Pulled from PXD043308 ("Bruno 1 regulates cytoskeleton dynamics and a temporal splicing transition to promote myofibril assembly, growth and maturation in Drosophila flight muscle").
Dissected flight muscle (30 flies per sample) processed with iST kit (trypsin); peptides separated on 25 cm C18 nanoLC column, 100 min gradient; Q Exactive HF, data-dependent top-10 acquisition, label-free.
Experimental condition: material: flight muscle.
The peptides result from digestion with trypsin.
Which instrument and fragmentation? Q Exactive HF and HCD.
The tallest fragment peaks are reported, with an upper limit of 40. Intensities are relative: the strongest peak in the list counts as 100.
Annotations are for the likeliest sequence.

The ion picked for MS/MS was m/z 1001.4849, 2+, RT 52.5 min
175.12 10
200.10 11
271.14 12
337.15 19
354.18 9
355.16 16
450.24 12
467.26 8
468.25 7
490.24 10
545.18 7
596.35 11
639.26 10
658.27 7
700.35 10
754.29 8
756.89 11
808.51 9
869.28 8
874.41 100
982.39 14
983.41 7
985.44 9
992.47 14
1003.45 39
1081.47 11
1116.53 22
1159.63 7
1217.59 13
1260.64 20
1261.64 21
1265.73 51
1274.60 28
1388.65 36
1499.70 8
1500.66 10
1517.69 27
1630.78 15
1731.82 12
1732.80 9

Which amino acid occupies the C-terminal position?
Residue: arginine (R).

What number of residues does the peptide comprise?
The peptide is 18 residues long.

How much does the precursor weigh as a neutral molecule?
2000.955 Da, from (m/z − 1.00728) × 2.

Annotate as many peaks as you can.
y1 = 175.12, b2 = 200.10, b3 = 271.14, b4-H2O = 354.18, b4-NH3 = 355.16, b5-H2O = 467.26, b5-NH3 = 468.25, y3 = 490.24, y7 = 874.41, y8-H2O = 985.44, p-H2O²⁺ = 992.47, y8 = 1003.45, y9 = 1116.53, y10 = 1217.59, y11 = 1274.60, y12 = 1388.65, y13-NH3 = 1500.66, y13 = 1517.69, y14 = 1630.78, y15 = 1731.82

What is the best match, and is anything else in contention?
- QAATLENGTIEPGTEWER (confidence 99%)

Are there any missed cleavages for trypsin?
The peptide contains none.

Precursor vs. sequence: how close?
Compared with the calculated m/z (1001.4793), the error amounts to +5.6 ppm.

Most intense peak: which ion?
The identity of the m/z 874.41 peak is y7: the last 7 residues (PGTEWER), charge 1+.